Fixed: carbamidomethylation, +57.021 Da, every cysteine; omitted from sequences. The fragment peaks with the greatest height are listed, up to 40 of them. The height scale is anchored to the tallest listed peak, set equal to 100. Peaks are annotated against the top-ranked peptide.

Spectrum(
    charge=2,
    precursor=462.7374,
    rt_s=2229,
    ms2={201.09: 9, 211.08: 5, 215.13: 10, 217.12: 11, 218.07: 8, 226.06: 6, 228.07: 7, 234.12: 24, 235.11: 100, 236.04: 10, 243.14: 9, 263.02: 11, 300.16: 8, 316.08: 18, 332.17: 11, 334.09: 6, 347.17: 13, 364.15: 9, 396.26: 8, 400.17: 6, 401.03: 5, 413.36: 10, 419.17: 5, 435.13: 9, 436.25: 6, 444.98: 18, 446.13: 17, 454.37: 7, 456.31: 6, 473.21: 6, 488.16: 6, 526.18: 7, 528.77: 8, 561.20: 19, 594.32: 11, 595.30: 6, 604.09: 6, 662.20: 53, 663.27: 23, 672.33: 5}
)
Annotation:
m/z 234.12: y2
m/z 347.17: y3
m/z 561.20: y5
m/z 662.20: y6
m/z 263.02: b2
m/z 364.15: b3
m/z 217.12: y2-NH3
m/z 235.11: a2
m/z 663.27: y6 iso1
Interpretation: DFTDVLSK (0.99)
Theoretical neutral mass: 923.4600 Da | Mass error: +0.3 ppm | Neutral mass: 923.460 Da | Order taken from the database: D1-F2, D4-V5, S7-K8

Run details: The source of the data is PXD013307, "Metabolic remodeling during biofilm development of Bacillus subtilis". Origin (species): Bacillus subtilis subsp. subtilis NCIB 3610 = ATCC 6051 = DSM 10. Sample details: strain: NCIB 3610; material: pellicle biofilm cells; time: 28 h. Peptides were generated by digestion with trypsin. Fragmentation by HCD. Fragment m/z values are accurate only to about 0.5.